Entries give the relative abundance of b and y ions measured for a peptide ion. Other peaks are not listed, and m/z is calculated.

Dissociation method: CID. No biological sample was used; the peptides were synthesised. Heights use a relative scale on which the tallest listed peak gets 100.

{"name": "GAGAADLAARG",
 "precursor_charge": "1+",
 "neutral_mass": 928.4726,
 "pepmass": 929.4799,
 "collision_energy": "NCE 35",
 "peakList": [[303.178, 1, "y3"], [374.215, 4, "y4"], [443.188, 2, "b6"], [487.299, 100, "y5"], [556.273, 5, "b7"], [602.326, 6, "y6"], [627.310, 4, "b8"], [698.347, 5, "b9"], [744.400, 3, "y8"], [801.421, 15, "y9"], [854.448, 28, "b10"], [872.458, 10, "y10"]]}

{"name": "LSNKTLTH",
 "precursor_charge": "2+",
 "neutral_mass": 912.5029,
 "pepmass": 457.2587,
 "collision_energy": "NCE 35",
 "peakList": [[156.077, 25, "y1"], [201.123, 3, "b2"], [257.124, 5, "y2"], [300.179, 1, "y5 2+"], [357.201, 16, "y6 2+"], [370.208, 3, "y3"], [379.724, 2, "b7 2+"], [400.717, 100, "y7 2+"], [443.261, 17, "b4"], [471.256, 9, "y4"], [544.309, 2, "b5"], [599.351, 7, "y5"], [657.393, 4, "b6"], [713.394, 7, "y6"], [758.441, 17, "b7"], [800.426, 3, "y7"]]}

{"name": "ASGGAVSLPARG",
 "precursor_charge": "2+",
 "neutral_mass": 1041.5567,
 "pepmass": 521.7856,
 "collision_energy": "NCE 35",
 "peakList": [[232.140, 1, "y2"], [273.119, 3, "b4"], [303.178, 1, "y3"], [344.156, 13, "b5"], [400.230, 69, "y4"], [414.240, 2, "y9 2+"], [442.751, 5, "y10 2+"], [443.225, 38, "b6"], [484.270, 10, "b11 2+"], [486.267, 4, "y11 2+"], [513.314, 29, "y5"], [530.257, 3, "b7"], [600.346, 100, "y6"], [643.341, 23, "b8"], [699.415, 41, "y7"], [770.452, 5, "y8"], [827.473, 2, "y9"], [884.495, 4, "y10"]]}

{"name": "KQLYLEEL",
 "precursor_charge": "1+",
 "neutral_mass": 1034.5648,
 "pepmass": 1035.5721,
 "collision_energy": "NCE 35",
 "peakList": [[370.245, 6, "b3"], [390.187, 3, "y3"], [503.271, 2, "y4"], [533.308, 16, "b4"], [646.392, 41, "b5"], [666.334, 4, "y5"], [775.435, 71, "b6"], [779.419, 9, "y6"], [904.477, 100, "b7"], [907.477, 10, "y7"]]}

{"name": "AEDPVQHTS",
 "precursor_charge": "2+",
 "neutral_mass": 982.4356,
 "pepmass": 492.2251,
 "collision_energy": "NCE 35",
 "peakList": [[201.087, 45, "b2"], [207.098, 2, "y2"], [316.114, 51, "b3"], [334.672, 7, "y6 2+"], [344.156, 17, "y3"], [392.185, 45, "y7 2+"], [413.167, 2, "b4"], [439.704, 26, "b8 2+"], [456.707, 6, "y8 2+"], [472.215, 10, "y4"], [512.235, 7, "b5"], [571.283, 4, "y5"], [640.294, 13, "b6"], [668.336, 81, "y6"], [777.353, 3, "b7"], [783.363, 100, "y7"]]}

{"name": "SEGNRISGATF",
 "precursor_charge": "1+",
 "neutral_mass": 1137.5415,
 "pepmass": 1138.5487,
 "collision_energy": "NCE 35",
 "peakList": [[544.247, 10, "b5"], [595.309, 3, "y6"], [657.331, 2, "b6"], [744.363, 2, "b7"], [751.410, 4, "y7"], [801.385, 2, "b8"], [865.453, 3, "y8"], [872.422, 5, "b9"], [922.474, 100, "y9"], [973.470, 13, "b10"], [1051.517, 2, "y10"]]}

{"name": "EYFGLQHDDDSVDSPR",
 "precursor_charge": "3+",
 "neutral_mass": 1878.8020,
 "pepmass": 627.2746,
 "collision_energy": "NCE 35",
 "peakList": [[272.172, 3, "y2"], [287.153, 4, "y5 2+"], [293.113, 2, "b2"], [330.669, 2, "y6 2+"], [359.204, 17, "y3"], [474.231, 100, "y4"], [553.233, 1, "b9 2+"], [571.739, 9, "y10 2+"], [573.299, 20, "y5"], [610.287, 3, "b5"], [610.746, 4, "b10 2+"], [654.262, 3, "b11 2+"], [660.331, 11, "y6"], [692.310, 9, "y12 2+"], [703.797, 5, "b12 2+"], [720.821, 37, "y13 2+"], [761.310, 3, "b13 2+"], [775.358, 4, "y7"], [794.355, 33, "y14 2+"], [890.385, 1, "y8"], [1005.412, 2, "y9"]]}

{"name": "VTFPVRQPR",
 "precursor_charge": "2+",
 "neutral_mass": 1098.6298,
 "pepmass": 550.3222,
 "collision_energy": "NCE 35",
 "peakList": [[175.119, 23, "y1"], [201.123, 20, "b2"], [272.172, 40, "y2"], [278.669, 3, "y4 2+"], [376.730, 100, "y6 2+"], [400.230, 43, "y3"], [445.245, 3, "b4"], [450.264, 87, "y7 2+"], [463.266, 3, "b8 2+"], [500.788, 40, "y8 2+"], [556.331, 3, "y4"], [655.400, 7, "y5"], [700.414, 33, "b6"], [752.453, 53, "y6"], [828.473, 27, "b7"], [899.521, 13, "y7"], [925.525, 17, "b8"]]}